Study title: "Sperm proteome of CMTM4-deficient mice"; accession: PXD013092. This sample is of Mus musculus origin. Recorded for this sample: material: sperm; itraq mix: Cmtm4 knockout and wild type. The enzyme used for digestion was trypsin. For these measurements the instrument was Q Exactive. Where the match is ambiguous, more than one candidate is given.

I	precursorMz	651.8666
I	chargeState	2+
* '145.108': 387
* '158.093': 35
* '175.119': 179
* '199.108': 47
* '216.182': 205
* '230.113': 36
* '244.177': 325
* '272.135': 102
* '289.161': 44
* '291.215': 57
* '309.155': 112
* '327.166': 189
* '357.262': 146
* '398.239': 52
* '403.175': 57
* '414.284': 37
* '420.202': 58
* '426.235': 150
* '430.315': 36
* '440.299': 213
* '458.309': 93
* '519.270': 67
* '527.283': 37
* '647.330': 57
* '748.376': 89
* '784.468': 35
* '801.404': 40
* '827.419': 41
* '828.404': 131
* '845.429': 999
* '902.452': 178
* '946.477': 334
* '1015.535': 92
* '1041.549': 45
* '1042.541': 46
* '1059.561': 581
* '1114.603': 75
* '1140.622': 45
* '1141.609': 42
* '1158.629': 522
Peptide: [iTRAQ4plex]-VLTPTQVMNR
Confidence: secure, 99%
Runners-up: none
Elemental formula: C53[13C]3H99N16[15N]O16S
Monoisotopic mass: 1301.7247 Da
Bond coverage: 9 of 9
Protein: Phosphatidylethanolamine-binding protein 1 (Pebp1, P70296)
Residues: 40-49
Observed mass: 1301.719 Da
Order not shown by the fragments: none
Peaks accounted for:
* 175.12 = y1
* 289.16 = y2
* 420.20 = y3
* 519.27 = y4
* 647.33 = y5
* 748.38 = y6
* 845.43 = y7
* 946.48 = y8
* 1059.56 = y9
* 244.18 = b1
* 357.26 = b2
* 458.31 = b3
* 784.47 = b6
* 158.09 = y1-NH3
* 272.14 = y2-NH3
* 403.18 = y3-NH3
* 827.42 = y7-H2O
* 828.40 = y7-NH3
* 1041.55 = y9-H2O
* 1042.54 = y9-NH3
* 440.30 = b3-H2O
* 216.18 = a1
* 430.32 = a3
* 199.11 = internal TP
* 230.11 = internal TQ
* 309.16 = internal PTQ-H2O
* 327.17 = internal PTQ
* 426.24 = internal PTQV
* 145.11 = cleaved tag